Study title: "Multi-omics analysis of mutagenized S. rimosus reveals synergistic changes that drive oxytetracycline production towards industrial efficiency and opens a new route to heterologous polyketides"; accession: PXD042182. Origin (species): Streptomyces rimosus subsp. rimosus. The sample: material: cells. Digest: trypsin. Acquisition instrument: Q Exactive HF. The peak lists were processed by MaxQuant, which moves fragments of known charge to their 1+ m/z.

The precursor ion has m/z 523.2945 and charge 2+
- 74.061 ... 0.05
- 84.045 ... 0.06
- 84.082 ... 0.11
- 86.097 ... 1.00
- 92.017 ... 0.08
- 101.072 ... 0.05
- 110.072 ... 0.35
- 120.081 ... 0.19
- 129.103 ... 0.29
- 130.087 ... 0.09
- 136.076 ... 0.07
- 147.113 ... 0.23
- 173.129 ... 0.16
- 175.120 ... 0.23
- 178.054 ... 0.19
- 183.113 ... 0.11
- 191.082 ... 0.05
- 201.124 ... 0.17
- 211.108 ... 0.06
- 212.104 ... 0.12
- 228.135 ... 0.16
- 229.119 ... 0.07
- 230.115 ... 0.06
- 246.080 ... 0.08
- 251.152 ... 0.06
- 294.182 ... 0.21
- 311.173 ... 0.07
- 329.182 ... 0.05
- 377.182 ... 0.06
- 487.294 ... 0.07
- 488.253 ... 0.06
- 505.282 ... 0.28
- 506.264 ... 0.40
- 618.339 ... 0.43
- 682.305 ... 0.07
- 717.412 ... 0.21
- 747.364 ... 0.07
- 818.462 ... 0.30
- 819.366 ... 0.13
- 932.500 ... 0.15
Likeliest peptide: INTVMQAIR
Confidence: 99%
Theoretical neutral mass: 1044.5750 Da
Precursor error: -0.5 ppm
Intensity explained: 50%
Bonds covered: 6 of 8
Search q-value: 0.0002
Protein's organism: Streptomyces rimosus
Ions assigned: y1 (175.120), y4 (487.294), y5 (618.339), y6 (717.412), y7 (818.462), y8 (932.500), b2 (228.135), b3 (329.182), b2-NH3 (211.108), b3-H2O (311.173), internal TV-CO (173.129), internal TV-H2O (183.113), internal TV (201.124), immonium T (74.061), immonium Q-NH3 (84.045), immonium L/I (86.097), immonium Q (101.072)